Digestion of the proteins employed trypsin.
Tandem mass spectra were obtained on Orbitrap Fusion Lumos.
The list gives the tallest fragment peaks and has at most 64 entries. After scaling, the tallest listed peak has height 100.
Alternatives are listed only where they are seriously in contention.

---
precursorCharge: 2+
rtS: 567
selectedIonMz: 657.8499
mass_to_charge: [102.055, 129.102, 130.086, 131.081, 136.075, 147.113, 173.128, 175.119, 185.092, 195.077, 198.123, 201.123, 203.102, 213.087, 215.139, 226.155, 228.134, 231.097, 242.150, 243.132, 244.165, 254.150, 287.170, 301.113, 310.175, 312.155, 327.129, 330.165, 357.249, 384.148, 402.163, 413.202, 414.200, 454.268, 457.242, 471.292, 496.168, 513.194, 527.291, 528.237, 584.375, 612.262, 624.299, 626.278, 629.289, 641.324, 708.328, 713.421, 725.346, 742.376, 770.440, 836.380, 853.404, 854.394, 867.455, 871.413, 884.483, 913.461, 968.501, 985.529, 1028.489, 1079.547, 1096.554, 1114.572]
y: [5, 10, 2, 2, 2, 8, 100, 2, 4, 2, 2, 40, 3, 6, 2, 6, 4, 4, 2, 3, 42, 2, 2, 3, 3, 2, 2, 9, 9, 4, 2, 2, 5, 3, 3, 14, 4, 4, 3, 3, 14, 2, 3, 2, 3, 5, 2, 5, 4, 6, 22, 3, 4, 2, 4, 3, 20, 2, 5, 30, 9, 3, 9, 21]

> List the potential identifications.
SLETNGEINLPK, 0.99

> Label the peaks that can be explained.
{"a2": 173.128, "y2": 244.165, "b2": 201.123, "y9": 985.529, "y7": 770.440, "y10": 1114.572, "y8": 884.483, "y4": 471.292, "y5": 584.375, "y1-18": 129.102, "y3": 357.249, "b3": 330.165, "y10-18": 1096.554, "y1": 147.113, "internal ET-18": 213.087, "y2-18": 226.155, "y6": 713.421, "internal NGEI": 414.200, "imm E": 102.055, "y9-17": 968.501, "internal IN": 228.134, "y8-17": 867.455, "internal ET": 231.097, "internal NGE": 301.113, "y4-17": 454.268, "internal LE": 243.132, "internal ET-28": 203.102, "internal LE-28": 215.139, "y1-17": 130.086, "b4-18": 413.202, "b3-18": 312.155, "internal ETNG": 402.163}

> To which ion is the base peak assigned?
The peak at m/z 173.128 is a2: the first 2 residues (SL), charge 1+, minus CO.

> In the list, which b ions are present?
b2 and b3.